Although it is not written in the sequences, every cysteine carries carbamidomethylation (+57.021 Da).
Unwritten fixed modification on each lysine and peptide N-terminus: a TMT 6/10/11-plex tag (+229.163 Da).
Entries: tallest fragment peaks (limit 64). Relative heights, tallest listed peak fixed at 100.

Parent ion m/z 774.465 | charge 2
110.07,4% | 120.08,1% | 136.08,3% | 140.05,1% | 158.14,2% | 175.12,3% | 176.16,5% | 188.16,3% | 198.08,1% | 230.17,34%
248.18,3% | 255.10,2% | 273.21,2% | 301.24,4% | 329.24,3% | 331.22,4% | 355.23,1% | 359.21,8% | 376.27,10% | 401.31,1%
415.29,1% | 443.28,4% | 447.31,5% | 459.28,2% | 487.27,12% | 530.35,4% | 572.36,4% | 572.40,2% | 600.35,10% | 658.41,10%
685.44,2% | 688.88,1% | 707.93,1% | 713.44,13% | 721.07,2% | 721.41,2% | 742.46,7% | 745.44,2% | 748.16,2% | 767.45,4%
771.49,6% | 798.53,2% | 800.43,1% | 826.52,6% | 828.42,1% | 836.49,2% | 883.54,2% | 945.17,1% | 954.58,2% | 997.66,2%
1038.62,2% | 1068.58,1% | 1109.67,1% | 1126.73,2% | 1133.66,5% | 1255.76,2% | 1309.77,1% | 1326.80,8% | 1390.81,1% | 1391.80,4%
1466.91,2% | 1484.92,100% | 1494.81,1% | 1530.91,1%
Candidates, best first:
* EQLLIGAM(ox)AK, very strong, 99%
Modified residues: oxidation on M8
Calculated monoisotopic mass: 1546.9158 Da
Intensity explained: 43%
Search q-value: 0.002
Source protein: T-complex protein 1 subunit eta (NEMVEDRAFT_v1g238513, A7RIF0)
Location: 430-439
Species: Nematostella vectensis
Order taken from the database: none
Explained peaks: 376.27 is y1, 447.31 is y2, 359.21 is b1, 487.27 is b2, 600.35 is b3, 713.44 is b4, 826.52 is b5, 883.54 is b6, 954.58 is b7, 530.35 is y3-CH4SO, 658.41 is y5-CH4SO, 771.49 is y6-CH4SO, 997.66 is y8-CH4SO, 331.22 is a1, 459.28 is a2, 572.36 is a3, 685.44 is a4, 798.53 is a5, 742.46 is prec-CH4SO++, 355.23 is int. QLL, 230.17 is tag ion

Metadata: Origin (species): Nematostella vectensis. Sample conditions: material: decellularized mesoglea (extracellular matrix). The proteins had been digested by trypsin. Tandem mass spectra were obtained on Q Exactive.